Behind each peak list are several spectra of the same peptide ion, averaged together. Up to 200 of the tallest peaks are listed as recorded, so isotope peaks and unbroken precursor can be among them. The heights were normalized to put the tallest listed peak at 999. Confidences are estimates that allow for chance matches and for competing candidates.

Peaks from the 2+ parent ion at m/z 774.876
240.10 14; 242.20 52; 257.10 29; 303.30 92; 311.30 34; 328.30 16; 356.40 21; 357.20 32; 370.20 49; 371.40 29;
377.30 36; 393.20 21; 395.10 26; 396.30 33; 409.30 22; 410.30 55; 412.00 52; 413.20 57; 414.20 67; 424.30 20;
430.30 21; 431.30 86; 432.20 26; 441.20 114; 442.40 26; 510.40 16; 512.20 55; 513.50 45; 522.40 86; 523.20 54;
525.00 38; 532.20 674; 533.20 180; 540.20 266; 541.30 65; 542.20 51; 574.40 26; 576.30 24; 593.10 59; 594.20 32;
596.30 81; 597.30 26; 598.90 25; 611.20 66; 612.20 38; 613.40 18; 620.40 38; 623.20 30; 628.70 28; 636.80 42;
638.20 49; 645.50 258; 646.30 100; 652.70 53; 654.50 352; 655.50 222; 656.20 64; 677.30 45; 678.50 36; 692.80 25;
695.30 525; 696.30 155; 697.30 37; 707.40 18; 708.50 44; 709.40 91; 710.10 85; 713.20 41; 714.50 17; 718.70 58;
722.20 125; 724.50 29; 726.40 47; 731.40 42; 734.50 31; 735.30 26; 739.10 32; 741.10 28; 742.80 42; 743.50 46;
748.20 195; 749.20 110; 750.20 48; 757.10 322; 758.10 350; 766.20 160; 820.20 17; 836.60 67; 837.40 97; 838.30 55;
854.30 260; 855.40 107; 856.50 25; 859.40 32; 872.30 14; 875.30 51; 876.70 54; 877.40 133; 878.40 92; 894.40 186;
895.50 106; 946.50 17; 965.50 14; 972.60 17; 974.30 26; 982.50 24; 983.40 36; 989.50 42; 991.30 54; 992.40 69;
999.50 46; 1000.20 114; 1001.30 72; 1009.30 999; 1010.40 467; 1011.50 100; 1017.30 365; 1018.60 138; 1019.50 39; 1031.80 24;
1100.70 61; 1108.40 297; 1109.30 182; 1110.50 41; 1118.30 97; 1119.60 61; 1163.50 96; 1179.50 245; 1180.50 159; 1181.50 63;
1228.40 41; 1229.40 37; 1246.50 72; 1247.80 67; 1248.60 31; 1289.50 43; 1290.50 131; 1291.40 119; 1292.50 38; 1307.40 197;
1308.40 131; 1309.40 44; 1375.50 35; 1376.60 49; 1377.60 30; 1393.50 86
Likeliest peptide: LQQAVDQAYTQFH, firm
Modified residues: none
Formula: C69H101N19O22
Explained intensity: 57%
Protein: Glutaminase 1 (glsA1, P77454)
Position in protein: 7-19
Labelled peaks:
370.20,b3+
431.30,y3+
432.20,y3+ M+1
441.20,b4+
442.40,b4+ M+1
512.20,a5+
522.40,b5-H2O+
532.20,y4+
533.20,y4+ M+1
540.20,b5+
541.30,b5+ M+1
638.20,b6-NH3+
654.50,y11++
695.30,y5+
696.30,y5+ M+1
709.40,y12-H2O++
748.20,y6-H2O+
749.20,y6-H2O+ M+1
837.40,b8-NH3+
838.30,b8-NH3+ M+1
854.30,b8+
855.40,b8+ M+1
894.40,y7+
895.50,y7+ M+1
991.30,y8-H2O+
1009.30,y8+
1010.40,y8+ M+1
1017.30,b9+
1108.40,y9+
1109.30,y9+ M+1
1118.30,b10+
1179.50,y10+
1180.50,y10+ M+1
1228.40,b11-H2O+
1246.50,b11+
1289.50,y11-H2O+
1290.50,y11-NH3+
1291.40,y11-NH3+ M+1
1307.40,y11+
1308.40,y11+ M+1
1375.50,b12-H2O+
1376.60,b12-NH3+
1377.60,b12-NH3+ M+1
1393.50,b12+

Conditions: The sample originates from Escherichia coli. Fragmentation technique: CID. Fragment m/z values are accurate only to about 0.5.